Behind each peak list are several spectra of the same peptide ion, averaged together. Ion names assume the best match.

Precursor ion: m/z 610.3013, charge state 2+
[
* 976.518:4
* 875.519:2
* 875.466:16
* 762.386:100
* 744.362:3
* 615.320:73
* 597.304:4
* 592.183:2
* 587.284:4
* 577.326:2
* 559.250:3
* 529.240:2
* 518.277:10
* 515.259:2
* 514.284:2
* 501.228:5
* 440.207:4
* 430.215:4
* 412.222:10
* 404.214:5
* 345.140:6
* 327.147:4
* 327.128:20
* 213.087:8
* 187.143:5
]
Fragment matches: 404.214 y4, 518.277 y5 +N, 615.320 y6 +P, 762.386 y7 +F, 875.466 y8 +I, 976.518 y9 +T, 345.140 b4, 501.228 y5-NH3, 597.304 y6-H2O, 744.362 y7-H2O, 327.128 b4-H2O, 440.207 b5-H2O, 587.284 b6-H2O, 430.215 int(FPNA)
Candidate peptides: {"GGETIFPNAEGK": "confident"}
Modified residues: none; Calculated mass: 1218.5881 Da; Matched intensity: 86%; Cleavages seen: 6 of 11

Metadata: Source organism: Zea mays. The data were collected using CID fragmentation.